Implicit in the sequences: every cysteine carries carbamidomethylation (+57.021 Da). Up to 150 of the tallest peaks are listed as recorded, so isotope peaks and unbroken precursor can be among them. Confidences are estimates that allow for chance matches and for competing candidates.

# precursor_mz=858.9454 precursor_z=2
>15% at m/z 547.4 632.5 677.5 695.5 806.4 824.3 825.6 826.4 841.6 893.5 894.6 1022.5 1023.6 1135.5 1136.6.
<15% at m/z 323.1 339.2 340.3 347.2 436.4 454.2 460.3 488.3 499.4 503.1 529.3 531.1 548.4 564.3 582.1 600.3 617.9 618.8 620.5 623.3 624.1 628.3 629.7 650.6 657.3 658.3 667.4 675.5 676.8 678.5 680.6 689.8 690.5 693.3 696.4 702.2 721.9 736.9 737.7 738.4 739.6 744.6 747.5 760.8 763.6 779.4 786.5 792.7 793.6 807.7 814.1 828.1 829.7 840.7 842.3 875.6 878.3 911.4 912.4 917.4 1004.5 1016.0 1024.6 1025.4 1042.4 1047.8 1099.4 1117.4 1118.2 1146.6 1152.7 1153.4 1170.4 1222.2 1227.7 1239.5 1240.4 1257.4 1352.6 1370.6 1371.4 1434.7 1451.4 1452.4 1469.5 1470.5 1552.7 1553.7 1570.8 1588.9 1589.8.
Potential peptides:
* [Gln->pyro-Glu]-QLNDKLESMQSLVTK (confidence 99%)
Modified residues: cyclisation to pyroglutamate on the N-terminus
Calculated mass: 1715.8764 Da
Precursor mass error: -0.1 ppm
Bond coverage: 11 of 14
Order not shown by the fragments: Q1-N3, V13-T14
Interpreted peaks: 347.2 y3; 460.3 y4; 547.4 y5; 675.5 y6; 893.5 y8; 1022.5 y9; 1135.5 y10; 632.5 y11^2+; 339.2 b3; 454.2 b4; 695.5 b6; 824.3 b7; 911.4 b8; 1042.4 b9; 1170.4 b10; 1370.6 b12; 1570.8 b14; 529.3 y5-18; 657.3 y6-18; 658.3 y6-17; 1004.5 y9-18; 1588.9 y14-17; 564.3 b5-18; 677.5 b6-18; 1153.4 b10-17; 1239.5 b11-18; 1352.6 b12-18; 1552.7 b14-18; 667.4 a6; 806.4 y7 or b7-18; 548.4 y5 isotope; 678.5 b6-18 isotope; 696.4 b6 isotope; 894.6 y8 isotope; 1023.6 y9 isotope; 1136.6 y10 isotope; 1589.8 y14-17 isotope

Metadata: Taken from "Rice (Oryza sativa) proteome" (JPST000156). Taxon: Oryza sativa. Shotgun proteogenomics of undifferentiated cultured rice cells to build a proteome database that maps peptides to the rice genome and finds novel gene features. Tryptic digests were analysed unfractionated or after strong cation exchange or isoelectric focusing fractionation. The digesting enzyme was trypsin. What were the spectra measured on? LTQ Orbitrap. Fragment tolerance: 0.5 m/z.